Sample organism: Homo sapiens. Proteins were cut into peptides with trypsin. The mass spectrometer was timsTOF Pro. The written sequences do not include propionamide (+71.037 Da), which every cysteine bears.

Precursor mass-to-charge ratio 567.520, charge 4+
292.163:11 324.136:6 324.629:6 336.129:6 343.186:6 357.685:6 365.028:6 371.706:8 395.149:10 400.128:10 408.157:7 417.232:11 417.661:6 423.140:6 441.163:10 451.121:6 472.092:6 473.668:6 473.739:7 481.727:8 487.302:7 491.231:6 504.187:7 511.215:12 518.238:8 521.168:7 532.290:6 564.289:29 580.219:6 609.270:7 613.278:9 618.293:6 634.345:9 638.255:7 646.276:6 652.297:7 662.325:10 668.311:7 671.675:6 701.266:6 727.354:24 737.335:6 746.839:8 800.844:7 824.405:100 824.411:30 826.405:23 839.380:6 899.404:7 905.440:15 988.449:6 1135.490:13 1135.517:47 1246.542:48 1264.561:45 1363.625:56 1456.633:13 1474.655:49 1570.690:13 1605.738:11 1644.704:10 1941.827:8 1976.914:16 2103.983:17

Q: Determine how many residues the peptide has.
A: It contains 17 residues.

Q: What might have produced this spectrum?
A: YKPVCNQVECHPYFNQR (high)

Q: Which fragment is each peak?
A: 292.163 is b2, 564.289 is y4, 613.278 is internal-PVCNQ, 662.325 is b5, 727.354 is y5, 737.335 is y11-H2O++, 824.405 is y6, 988.449 is y15++, 1135.517 is y8, 1246.542 is y9-H2O, 1264.561 is y9, 1363.625 is y10, 1474.655 is y11-NH3, 1605.738 is y12, 2103.983 is y16

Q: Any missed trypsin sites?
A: None were missed.

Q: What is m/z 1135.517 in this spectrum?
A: Peak m/z 1135.517 -> y8: the last 8 residues (CHPYFNQR), charge 1+.

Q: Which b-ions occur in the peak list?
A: b2 and b5.

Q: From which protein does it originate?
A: Aldo-keto reductase family 1 member C1 (AKR1C1, Q04828), residues 184 to 200; number of other genes with the same peptide: 1.